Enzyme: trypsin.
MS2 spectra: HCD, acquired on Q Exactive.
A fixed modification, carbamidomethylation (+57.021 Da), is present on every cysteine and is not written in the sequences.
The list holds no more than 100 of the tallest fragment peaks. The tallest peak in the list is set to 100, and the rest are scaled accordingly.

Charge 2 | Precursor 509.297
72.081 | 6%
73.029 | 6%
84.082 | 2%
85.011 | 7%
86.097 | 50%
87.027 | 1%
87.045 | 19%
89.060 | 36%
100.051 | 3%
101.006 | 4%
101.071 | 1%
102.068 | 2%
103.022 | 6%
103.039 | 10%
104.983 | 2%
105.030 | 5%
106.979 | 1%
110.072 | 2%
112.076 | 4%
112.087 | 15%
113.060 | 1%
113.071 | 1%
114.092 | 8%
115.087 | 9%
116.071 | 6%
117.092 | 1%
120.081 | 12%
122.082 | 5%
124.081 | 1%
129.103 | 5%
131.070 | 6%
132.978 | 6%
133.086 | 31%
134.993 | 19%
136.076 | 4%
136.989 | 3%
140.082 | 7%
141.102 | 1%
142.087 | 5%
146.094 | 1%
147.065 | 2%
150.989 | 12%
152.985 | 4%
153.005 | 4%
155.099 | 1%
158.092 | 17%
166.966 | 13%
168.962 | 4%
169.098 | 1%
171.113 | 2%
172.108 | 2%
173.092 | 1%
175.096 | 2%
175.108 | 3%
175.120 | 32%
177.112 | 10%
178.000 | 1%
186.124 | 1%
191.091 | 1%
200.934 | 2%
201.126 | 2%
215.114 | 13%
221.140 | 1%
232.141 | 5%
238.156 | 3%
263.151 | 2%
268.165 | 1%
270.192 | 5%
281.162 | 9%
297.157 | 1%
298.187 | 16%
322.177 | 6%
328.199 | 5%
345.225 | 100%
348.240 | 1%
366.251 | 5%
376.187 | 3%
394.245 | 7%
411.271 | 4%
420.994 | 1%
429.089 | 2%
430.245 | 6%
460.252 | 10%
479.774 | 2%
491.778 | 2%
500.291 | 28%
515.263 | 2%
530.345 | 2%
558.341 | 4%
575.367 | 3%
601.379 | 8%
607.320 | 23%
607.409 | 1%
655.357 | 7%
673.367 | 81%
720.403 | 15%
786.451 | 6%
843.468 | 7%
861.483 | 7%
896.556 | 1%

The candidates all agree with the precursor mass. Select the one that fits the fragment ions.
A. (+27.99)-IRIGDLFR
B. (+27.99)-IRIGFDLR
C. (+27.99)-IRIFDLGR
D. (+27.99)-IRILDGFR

Candidate C. Matched b and y fragment ions: 7 for A, 7 for B, 13 for C and 7 for D.

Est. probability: 85%
Peak assignments: 86.097 is imm(L/I), 112.087 is imm(R-NH3), 114.092 is a1, 120.081 is imm(F), 142.087 is b1, 158.092 is y1-NH3, 171.113 is internal LG, 175.120 is y1, 215.114 is y2-NH3, 232.141 is y2, 270.192 is a2, 281.162 is b2-NH3, 298.187 is b2, 328.199 is y3-NH3, 345.225 is y3, 376.187 is internal IFD, 394.245 is b3-NH3, 411.271 is b3, 430.245 is y7-NH3²⁺, 460.252 is y4, 500.291 is precursor-H2O²⁺, 530.345 is a4, 558.341 is b4, 607.320 is y5, 655.357 is b5-H2O, 673.367 is b5, 720.403 is y6, 786.451 is b6, 843.468 is b7